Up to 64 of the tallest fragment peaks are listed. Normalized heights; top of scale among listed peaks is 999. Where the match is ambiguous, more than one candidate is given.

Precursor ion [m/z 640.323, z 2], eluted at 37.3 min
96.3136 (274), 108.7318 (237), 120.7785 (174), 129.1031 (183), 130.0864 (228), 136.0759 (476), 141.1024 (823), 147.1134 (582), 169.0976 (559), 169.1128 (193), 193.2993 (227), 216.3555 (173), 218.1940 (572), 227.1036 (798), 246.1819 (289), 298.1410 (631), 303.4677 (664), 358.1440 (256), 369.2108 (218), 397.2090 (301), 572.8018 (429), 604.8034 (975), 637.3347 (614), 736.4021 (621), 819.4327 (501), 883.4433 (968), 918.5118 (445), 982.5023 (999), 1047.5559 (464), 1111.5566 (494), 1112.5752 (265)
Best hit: APEVM(ox)VNNYVK - 99%
PTMs: oxidation on M5; Formula: C56H90N14O18S; Monoisotopic mass: 1278.6278 Da; Share of listed intensity explained: 74%; Backbone bonds with an ion: 8 of 10; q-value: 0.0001; Neutral mass: 1278.631 Da
Labelled peaks: 129.1031 (y1-H2O), 130.0864 (y1-NH3), 136.0759 (imm(Y)), 141.1024 (a2), 147.1134 (y1), 169.0976 (b2), 227.1036 (int. PE), 246.1819 (y2), 298.1410 (b3), 397.2090 (b4), 572.8018 (y10-CH4SO(2+)), 604.8034 (y10(2+)), 637.3347 (y5), 736.4021 (y6), 883.4433 (y7), 918.5118 (y8-CH4SO), 982.5023 (y8), 1047.5559 (y9-CH4SO), 1111.5566 (y9)

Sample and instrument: The sample comes from Drosophila melanogaster. The study examines how synthetic foldamers that mimic double-stranded DNA affect the chromatin-bound proteome, with a focus on interference with the origin recognition complex. Drosophila cells were grown with 10 µM foldamer or without foldamer for 48 h, then separated into subcellular fractions for proteomic comparison. Sample conditions: material: cultured cells; medium: Schneider's Drosophila medium; time: 48 h. Digestion enzyme: trypsin. Precursors were fragmented using HCD; instrument: Q Exactive HF.